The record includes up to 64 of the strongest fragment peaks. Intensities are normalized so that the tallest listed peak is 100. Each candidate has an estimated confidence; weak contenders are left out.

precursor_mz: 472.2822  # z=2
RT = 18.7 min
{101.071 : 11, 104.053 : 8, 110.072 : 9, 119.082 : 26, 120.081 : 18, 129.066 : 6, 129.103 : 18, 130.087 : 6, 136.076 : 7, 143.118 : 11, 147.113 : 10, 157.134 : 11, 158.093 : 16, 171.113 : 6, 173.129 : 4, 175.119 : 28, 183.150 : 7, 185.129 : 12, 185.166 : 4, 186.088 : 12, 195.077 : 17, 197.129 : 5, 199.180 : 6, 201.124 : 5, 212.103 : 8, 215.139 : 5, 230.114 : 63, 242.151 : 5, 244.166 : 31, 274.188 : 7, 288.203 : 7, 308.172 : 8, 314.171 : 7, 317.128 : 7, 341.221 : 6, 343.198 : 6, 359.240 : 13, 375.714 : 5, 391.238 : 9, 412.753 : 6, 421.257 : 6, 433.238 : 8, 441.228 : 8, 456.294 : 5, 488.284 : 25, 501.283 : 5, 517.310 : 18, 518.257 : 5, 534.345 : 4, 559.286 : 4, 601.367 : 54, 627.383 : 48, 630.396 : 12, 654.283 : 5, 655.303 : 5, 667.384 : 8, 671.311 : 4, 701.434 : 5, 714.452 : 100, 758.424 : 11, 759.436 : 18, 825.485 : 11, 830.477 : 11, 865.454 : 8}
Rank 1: TQIIEALR, 0.99
Formula: C41H74N12O13
Monoisotopic mass: 942.5498 Da
Precursor error: +0.0 ppm
Matched intensity: 45%
Cleavages seen: 6 of 7
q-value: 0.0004
From protein: GGDEF family protein (VC_A0080, Q9KN85)
Position in protein: 346-353
Annotated peaks:
{101.071 : 11 (Q immonium), 104.053 : 8 (unassigned), 110.072 : 9 (unassigned), 119.082 : 26 (unassigned), 120.081 : 18 (unassigned), 129.066 : 6 (unassigned), 129.103 : 18 (unassigned), 130.087 : 6 (unassigned), 136.076 : 7 (unassigned), 143.118 : 11 (unassigned), 147.113 : 10 (unassigned), 157.134 : 11 (internal AL-CO), 158.093 : 16 (y1-NH3), 171.113 : 6 (unassigned), 173.129 : 4 (unassigned), 175.119 : 28 (y1), 183.150 : 7 (unassigned), 185.129 : 12 (internal AL), 185.166 : 4 (unassigned), 186.088 : 12 (unassigned), 195.077 : 17 (unassigned), 197.129 : 5 (unassigned), 199.180 : 6 (unassigned), 201.124 : 5 (unassigned), 212.103 : 8 (b2-H2O), 215.139 : 5 (unassigned), 230.114 : 63 (b2), 242.151 : 5 (internal QI), 244.166 : 31 (unassigned), 274.188 : 7 (unassigned), 288.203 : 7 (y2), 308.172 : 8 (unassigned), 314.171 : 7 (internal IEA), 317.128 : 7 (unassigned), 341.221 : 6 (unassigned), 343.198 : 6 (b3), 359.240 : 13 (y3), 375.714 : 5 (unassigned), 391.238 : 9 (unassigned), 412.753 : 6 (y7-H2O^2+), 421.257 : 6 (unassigned), 433.238 : 8 (unassigned), 441.228 : 8 (unassigned), 456.294 : 5 (unassigned), 488.284 : 25 (y4), 501.283 : 5 (unassigned), 517.310 : 18 (unassigned), 518.257 : 5 (unassigned), 534.345 : 4 (unassigned), 559.286 : 4 (unassigned), 601.367 : 54 (y5), 627.383 : 48 (unassigned), 630.396 : 12 (unassigned), 654.283 : 5 (unassigned), 655.303 : 5 (unassigned), 667.384 : 8 (unassigned), 671.311 : 4 (unassigned), 701.434 : 5 (unassigned), 714.452 : 100 (y6), 758.424 : 11 (unassigned), 759.436 : 18 (unassigned), 825.485 : 11 (y7-NH3), 830.477 : 11 (unassigned), 865.454 : 8 (unassigned)}

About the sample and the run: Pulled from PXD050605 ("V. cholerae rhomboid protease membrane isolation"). The sample derives from Vibrio cholerae O1 biovar El Tor str. N16961. Sample details: strain: N16961; material: membrane fraction; fraction: gel band 10. For digestion, trypsin was used. Spectra from Orbitrap Fusion Lumos.